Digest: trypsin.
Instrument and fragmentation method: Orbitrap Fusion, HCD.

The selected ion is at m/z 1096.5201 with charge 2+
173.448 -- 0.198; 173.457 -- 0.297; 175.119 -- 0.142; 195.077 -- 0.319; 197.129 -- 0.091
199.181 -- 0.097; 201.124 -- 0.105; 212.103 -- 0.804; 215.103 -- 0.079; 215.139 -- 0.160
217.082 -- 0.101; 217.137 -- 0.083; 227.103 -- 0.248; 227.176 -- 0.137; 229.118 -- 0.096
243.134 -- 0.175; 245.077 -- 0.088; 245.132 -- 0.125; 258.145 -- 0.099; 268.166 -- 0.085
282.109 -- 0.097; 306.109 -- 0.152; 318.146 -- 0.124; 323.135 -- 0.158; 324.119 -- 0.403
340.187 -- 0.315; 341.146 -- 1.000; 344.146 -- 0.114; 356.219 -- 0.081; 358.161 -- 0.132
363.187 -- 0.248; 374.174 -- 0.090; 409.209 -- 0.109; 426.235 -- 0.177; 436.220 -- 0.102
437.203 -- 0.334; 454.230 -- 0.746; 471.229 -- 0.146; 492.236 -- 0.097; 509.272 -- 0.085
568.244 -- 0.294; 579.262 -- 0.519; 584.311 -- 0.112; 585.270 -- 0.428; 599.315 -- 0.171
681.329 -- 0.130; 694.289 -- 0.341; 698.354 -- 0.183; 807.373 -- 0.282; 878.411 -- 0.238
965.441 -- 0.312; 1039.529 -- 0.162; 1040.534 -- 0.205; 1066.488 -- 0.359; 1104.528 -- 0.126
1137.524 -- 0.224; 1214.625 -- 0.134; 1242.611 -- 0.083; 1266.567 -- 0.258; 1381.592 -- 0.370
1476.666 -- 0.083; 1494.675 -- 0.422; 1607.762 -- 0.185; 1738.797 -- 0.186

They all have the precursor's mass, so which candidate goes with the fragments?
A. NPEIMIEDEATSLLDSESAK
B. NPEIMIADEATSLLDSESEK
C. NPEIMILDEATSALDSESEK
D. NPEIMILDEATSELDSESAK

NPEIMILDEATSALDSESEK, choice C.

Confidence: very strong, 99%
Explained peaks: 341.146 b3, 212.103 b2, 454.230 b4, 579.262 y5, 585.270 b5, 1494.675 y14, 324.119 b3-17, 1381.592 y13, 1066.488 y10, 694.289 y6, 437.203 b4-17, 195.077 b2-17, 340.187 int(PEI), 965.441 y9, 568.244 b5-17, 807.373 y7, 1266.567 y12, 227.103 int(PE), 363.187 y3, 878.411 y8, 1137.524 y11, 1738.797 y16, 1607.762 y15, 698.354 b6, 426.235 a4, 243.134 int(EI), 215.139 int(EI-28), 323.135 b3-18, 471.229 int(PEIM), 227.176 int(IL), 358.161 int(LDE), 681.329 b6-17, 245.132 int(IM), 584.311 int(PEIMI), 201.124 int(LD-28), 436.220 b4-18, 217.082 int(SE), 258.145 y2-18, 199.181 int(IL-28), 229.118 int(LD), 374.174 int(EIM), 245.077 int(DE), 217.137 int(IM-28), 1476.666 y14-18